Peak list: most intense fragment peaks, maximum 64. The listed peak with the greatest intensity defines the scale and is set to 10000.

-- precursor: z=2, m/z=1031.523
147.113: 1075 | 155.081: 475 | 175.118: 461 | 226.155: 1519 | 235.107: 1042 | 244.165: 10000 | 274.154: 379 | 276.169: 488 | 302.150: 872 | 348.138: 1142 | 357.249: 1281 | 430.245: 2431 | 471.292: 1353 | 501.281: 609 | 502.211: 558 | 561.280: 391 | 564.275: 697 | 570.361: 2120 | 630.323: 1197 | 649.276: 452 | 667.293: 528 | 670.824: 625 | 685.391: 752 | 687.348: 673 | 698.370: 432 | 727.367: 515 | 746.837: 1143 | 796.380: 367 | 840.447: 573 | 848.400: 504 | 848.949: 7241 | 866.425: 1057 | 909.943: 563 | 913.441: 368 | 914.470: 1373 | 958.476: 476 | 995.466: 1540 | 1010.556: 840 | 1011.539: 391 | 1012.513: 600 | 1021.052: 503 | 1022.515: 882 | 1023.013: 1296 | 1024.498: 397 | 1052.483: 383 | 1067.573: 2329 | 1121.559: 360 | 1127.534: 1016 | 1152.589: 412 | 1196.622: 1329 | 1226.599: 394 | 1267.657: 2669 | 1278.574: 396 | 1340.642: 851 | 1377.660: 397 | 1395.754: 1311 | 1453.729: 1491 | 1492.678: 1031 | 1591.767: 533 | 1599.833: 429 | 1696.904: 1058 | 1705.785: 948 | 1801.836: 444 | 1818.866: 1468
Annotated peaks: {"y1": 147.113, "y2": 244.165, "y3": 357.249, "y4": 471.292, "y5": 570.361, "y6": 685.391, "y9": 1010.556, "y10": 1067.573, "y11": 1196.622, "y12": 1267.657, "y13": 1395.754, "y13²⁺": 698.370, "y15": 1599.833, "y16": 1696.904, "y16²⁺": 848.949, "y17²⁺": 914.470, "b2": 235.107, "b6": 667.293, "b8": 866.425, "b9": 995.466, "b10": 1052.483, "b12": 1278.574, "b13": 1377.660, "b14": 1492.678, "b14²⁺": 746.837, "b15": 1591.767, "b15²⁺": 796.380, "b16": 1705.785, "b17": 1818.866, "b17²⁺": 909.943, "b18²⁺": 958.476, "y2-H2O": 226.155, "y16-NH3²⁺": 840.447, "b3-H2O": 348.138, "b5-H2O": 502.211, "b6-H2O": 649.276, "b8-H2O": 848.400, "b17-NH3": 1801.836, "a10": 1024.498, "prec-H2O²⁺": 1022.515, "prec-NH3²⁺": 1023.013, "int. PG": 155.081, "int. FK": 276.169, "int. PGF": 302.150, "int. PGFK": 430.245, "int. PGFKA": 501.281, "int. PGFKAE": 630.323}
Rank 1: FSMPGFKAEGPEVDVNLPK, almost certain, 99%
Modifications: none
Calculated monoisotopic mass: 2061.0241 Da
Explained intensity: 86%
Cleavages seen: 15 of 18
Measured neutral mass: 2061.031 Da

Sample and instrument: Organisms in this study: Homo sapiens and Mus musculus. Proteins were subjected to digestion with trypsin. The experiment used Q Exactive as its mass spectrometer.